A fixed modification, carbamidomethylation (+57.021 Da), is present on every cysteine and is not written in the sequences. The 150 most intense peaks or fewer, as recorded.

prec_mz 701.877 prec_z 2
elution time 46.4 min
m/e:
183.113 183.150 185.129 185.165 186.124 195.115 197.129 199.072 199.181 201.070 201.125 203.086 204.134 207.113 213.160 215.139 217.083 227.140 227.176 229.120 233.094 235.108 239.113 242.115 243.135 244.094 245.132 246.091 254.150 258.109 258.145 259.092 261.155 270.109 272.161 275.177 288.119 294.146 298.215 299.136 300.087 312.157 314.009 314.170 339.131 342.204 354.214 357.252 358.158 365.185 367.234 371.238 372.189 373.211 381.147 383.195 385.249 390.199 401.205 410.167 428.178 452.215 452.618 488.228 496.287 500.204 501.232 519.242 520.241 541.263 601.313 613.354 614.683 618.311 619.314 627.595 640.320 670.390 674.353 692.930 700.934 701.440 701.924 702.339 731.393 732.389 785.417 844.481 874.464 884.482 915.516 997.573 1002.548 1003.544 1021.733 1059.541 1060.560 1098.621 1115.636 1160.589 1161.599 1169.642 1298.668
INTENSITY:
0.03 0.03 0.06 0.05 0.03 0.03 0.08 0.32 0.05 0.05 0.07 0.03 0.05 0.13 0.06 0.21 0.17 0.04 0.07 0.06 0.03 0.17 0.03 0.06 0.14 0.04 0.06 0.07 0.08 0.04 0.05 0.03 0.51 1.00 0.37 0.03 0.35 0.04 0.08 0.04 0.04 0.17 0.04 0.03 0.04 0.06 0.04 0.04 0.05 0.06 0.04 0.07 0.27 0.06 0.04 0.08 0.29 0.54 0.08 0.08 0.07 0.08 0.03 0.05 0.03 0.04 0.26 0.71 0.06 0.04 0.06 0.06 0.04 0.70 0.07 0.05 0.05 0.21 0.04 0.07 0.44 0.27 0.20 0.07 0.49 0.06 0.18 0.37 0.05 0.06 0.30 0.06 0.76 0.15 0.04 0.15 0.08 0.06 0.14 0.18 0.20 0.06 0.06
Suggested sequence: ASEISALIVEEGGK [very high]
PTMs: none
Calculated mass: 1401.7351 Da
Bonds covered: 10 of 13
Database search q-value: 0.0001
Measured neutral mass: 1401.739 Da
Order taken from the database: A1-E3, G13-K14
Marked peaks: 183.113: int. IS-H2O; 185.129: int. AL; 185.165: int. IV-CO; 186.124: y2-H2O+; 199.072: int. SE-H2O; 199.181: int. LI-CO; 201.125: int. IS; 204.134: y2+; 213.160: int. IV; 215.139: int. EI-CO; 217.083: int. SE; 227.176: int. LI; 229.120: int. VE; 243.135: int. EI; 244.094: int. EGG; 254.150: int. ISA-H2O; 259.092: int. EE; 261.155: y3+; 270.109: b3-H2O+; 272.161: int. ISA; 288.119: b3+; 298.215: int. ALI; 342.204: int. IVE; 372.189: y4-H2O+; 373.211: a4+; 383.195: b4-H2O+; 390.199: y4+; 401.205: b4+; 501.232: y5-H2O+; 519.242: y5+; 520.241: y5+ iso1; 541.263: b6-H2O+; 618.311: y6+; 619.314: y6+ iso1; 731.393: y7+; 844.481: y8+; 915.516: y9+; 1002.548: y10+; 1003.544: y10+ iso1; 1115.636: y11+
Probable co-eluting peptide: MNELMALHTGQSLEQIER/3 at m/z 700.68, with 246.091: b2+; 674.353: y5+; 874.464: y7+; 1059.541: y9+; 1160.589: y10+

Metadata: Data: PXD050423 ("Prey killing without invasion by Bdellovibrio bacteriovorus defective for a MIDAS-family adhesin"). Recorded for this sample: organism: Escherichia coli prey with Bdellovibrio bacteriovorus predator; strain: B. bacteriovorus HD100 Δbd0875 on E. coli S17-1; material: empty bdelloplasts enriched by Percoll gradient; genotype: predator deletion of bd0875 (MIDAS adhesin). The sample was digested using trypsin. Instrument: Q Exactive (fragmentation by HCD).